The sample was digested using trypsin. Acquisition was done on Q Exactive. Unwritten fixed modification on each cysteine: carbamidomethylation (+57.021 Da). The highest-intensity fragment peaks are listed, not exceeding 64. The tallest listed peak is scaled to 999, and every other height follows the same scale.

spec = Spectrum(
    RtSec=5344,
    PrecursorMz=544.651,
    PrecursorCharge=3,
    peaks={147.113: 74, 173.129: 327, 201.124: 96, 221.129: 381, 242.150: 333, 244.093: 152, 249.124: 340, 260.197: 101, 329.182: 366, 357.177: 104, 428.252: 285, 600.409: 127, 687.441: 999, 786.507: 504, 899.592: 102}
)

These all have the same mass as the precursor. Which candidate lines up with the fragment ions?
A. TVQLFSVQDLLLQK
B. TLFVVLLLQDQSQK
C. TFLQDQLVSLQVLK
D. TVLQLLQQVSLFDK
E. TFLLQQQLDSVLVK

Answer: C
A count of matched b and y ions gives 3 for A, 3 for B, 7 for C, 2 for D and 2 for E.

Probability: 99%
Fragment matches:
- y1, 147.113
- internal SL-CO, 173.129
- internal SL, 201.124
- a2, 221.129
- internal LQ, 242.150
- internal QD, 244.093
- b2, 249.124
- y2, 260.197
- internal SLQ, 329.182
- internal LQD, 357.177
- internal QLVS, 428.252
- y5, 600.409
- y6, 687.441
- y7, 786.507
- y8, 899.592